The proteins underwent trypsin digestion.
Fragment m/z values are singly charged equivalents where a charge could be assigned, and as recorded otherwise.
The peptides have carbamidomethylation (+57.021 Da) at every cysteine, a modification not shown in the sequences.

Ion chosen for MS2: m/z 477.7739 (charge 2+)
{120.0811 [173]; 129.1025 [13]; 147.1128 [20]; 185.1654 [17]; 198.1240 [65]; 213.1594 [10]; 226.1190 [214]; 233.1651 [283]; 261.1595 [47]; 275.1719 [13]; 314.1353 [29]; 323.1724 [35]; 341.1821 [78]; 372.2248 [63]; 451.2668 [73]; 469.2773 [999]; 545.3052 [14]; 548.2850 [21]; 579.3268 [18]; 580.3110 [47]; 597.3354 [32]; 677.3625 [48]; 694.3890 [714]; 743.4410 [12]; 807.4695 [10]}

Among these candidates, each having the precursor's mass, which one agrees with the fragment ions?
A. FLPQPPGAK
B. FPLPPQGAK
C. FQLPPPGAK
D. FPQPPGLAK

A, sequence FLPQPPGAK. Matches among the b and y ions: 8 for A, 4 for B, 5 for C and 2 for D.

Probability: 99%
Ions assigned: 469.2773: y_5; 694.3890: y_7; 233.1651: a_2; 226.1190: PQ internal; 120.0811: immonium F; 198.1240: PQ-28 internal; 372.2248: y_4; 677.3625: y_7-17; 261.1595: b_2; 580.3110: y_6-17; 323.1724: PQP internal; 597.3354: y_6; 548.2850: PQPPGA internal; 147.1128: y_1; 275.1719: y_3; 129.1025: y_1-18; 807.4695: y_8